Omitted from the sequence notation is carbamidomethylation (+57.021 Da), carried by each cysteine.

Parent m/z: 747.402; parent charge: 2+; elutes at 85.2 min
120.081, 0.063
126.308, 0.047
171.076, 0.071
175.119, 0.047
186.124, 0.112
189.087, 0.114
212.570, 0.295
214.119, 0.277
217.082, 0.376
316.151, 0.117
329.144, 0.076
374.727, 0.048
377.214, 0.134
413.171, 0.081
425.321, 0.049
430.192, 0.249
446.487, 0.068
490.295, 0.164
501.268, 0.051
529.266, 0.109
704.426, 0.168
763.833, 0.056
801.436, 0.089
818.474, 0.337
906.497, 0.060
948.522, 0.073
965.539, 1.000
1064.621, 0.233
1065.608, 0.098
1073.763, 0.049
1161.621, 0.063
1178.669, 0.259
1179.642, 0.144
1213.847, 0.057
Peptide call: TDVNVFNTILTTR, probability 99%
Mods: none | Chemical formula: C65H108N18O22 | Calculated monoisotopic mass: 1492.7886 Da | Bonds covered: 9 of 12 | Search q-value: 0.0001 | Protein: Annexin A1 (ANXA1, P04083) | Measured neutral mass: 1492.789 Da
Matched peaks:
120.08  Imm-F
175.12  y1
186.12  internal-VN-CO
189.09  a2
214.12  internal-VN
217.08  b2
316.15  b3
329.14  internal-DVN
377.21  y3
413.17  b4-NH3
430.19  b4
490.30  y4
501.27  a5
529.27  b5
704.43  y6
801.44  y7-NH3
818.47  y7
948.52  y8-NH3
965.54  y8
1064.62  y9
1161.62  y10-NH3
1178.67  y10

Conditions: Sample: Homo sapiens. Protease used: trypsin. Measured on Q Exactive HF.